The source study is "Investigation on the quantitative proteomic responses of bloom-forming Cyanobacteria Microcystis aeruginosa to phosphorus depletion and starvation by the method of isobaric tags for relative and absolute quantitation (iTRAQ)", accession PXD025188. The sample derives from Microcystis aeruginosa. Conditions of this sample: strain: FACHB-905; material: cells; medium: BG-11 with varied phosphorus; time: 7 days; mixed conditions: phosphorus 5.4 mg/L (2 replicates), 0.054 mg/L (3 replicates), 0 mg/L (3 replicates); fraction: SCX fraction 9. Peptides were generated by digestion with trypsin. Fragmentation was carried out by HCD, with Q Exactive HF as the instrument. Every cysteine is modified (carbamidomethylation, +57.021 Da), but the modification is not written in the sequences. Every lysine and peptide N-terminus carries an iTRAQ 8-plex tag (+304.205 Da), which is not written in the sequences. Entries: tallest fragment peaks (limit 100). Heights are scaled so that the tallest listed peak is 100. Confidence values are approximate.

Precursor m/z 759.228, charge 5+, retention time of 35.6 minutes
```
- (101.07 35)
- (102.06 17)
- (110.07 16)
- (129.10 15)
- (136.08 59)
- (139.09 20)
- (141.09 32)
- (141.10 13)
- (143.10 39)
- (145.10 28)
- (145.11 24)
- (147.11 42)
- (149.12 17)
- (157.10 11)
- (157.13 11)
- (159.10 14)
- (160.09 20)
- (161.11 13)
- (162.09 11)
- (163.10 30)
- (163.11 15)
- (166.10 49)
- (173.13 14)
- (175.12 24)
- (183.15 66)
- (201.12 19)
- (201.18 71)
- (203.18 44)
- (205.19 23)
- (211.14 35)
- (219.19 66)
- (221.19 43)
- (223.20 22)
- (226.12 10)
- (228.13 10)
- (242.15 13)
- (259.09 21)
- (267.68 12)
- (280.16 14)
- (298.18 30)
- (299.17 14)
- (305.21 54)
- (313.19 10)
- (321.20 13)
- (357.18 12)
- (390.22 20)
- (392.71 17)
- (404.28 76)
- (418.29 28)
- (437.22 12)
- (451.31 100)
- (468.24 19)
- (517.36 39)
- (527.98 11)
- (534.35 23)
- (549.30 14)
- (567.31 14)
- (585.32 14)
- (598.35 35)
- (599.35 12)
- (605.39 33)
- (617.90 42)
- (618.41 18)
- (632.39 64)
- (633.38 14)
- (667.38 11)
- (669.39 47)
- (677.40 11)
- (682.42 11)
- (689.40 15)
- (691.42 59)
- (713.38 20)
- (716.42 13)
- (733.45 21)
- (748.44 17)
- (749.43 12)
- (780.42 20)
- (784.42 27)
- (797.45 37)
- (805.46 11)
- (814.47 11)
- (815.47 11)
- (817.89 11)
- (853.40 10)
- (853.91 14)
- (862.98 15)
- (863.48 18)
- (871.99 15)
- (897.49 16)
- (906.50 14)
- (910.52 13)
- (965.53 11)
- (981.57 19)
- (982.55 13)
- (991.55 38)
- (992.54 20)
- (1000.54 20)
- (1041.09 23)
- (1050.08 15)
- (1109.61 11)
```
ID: VLN[Deamidated]GLKETYN[Deamidated]SLGVPISSTVQAIQAM[Oxidation]K [98%]
PTMs: deamidation on N3, deamidation on N10 and oxidation on M26
Molecular formula: C147[13C]21H283N40[15N]3O52S
Calculated monoisotopic mass: 3791.1159 Da
Source protein: Allophycocyanin beta subunit (apcB, B0JRU8)
Observed mass: 3791.104 Da
Order taken from the database: L5-K6, T8-Y9, S11-G13, P15-V20
Peak assignments: Imm-Q at 101.07 | Imm-E at 102.06 | Imm-Y at 136.08 | internal-PIS-H2O at 280.16 | internal-PIS at 298.18 | intact tag at 305.21 | internal-QAI at 313.19 | b1 at 404.28 | y1 at 451.31 | b2 at 517.36 | y2-CH4SO at 534.35 | internal-PISSTV at 585.32 | y2 at 598.35 | y3-CH4SO at 605.39 | b6++ at 617.90 | b3 at 632.39 | y3 at 669.39 | b7++ at 682.42 | b4 at 689.40 | y4-CH4SO at 733.45 | y4-NH3 at 780.42 | y4 at 797.45 | b9-H2O++ at 805.46 | b9++ at 814.47 | b10-H2O++ at 862.98 | b10-NH3++ at 863.48 | b10++ at 871.99 | b11-H2O++ at 906.50 | y5 at 910.52 | y6 at 981.57 | b13-H2O++ at 991.55 | b13++ at 1000.54 | b14-H2O++ at 1041.09 | b14++ at 1050.08 | y7 at 1109.61